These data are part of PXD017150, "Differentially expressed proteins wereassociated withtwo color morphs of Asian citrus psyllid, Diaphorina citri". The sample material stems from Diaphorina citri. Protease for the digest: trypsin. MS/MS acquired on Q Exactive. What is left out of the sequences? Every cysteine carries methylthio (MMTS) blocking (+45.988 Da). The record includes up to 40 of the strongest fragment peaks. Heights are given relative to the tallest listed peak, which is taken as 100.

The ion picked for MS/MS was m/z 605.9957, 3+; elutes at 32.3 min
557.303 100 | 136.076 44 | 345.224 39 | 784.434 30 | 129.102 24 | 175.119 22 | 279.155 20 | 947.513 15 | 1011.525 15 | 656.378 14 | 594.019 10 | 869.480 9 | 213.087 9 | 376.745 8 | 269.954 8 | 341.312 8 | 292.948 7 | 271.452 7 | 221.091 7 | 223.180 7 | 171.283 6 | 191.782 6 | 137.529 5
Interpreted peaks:
y5 557.303
Imm-Y 136.076
y3 345.224
y8 784.434
y1 175.119
y5^2+ 279.155
y6 656.378
b8 869.480
PD internal 213.087
YG internal 221.091
Candidates:
1. VKNQLTGQYGAVPDVAR | good
Modifications: none | Molecular formula: C79H130N24O25 | Calculated mass: 1814.9639 Da | Backbone bonds with an ion: 6 of 16 | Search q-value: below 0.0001 | Protein: Aconitate hydratase, mitochondrial (LOC103510188, A0A3Q0IZI1) | Residues: 638-654 | Organism: Diaphorina citri | Precursor neutral mass: 1814.965 Da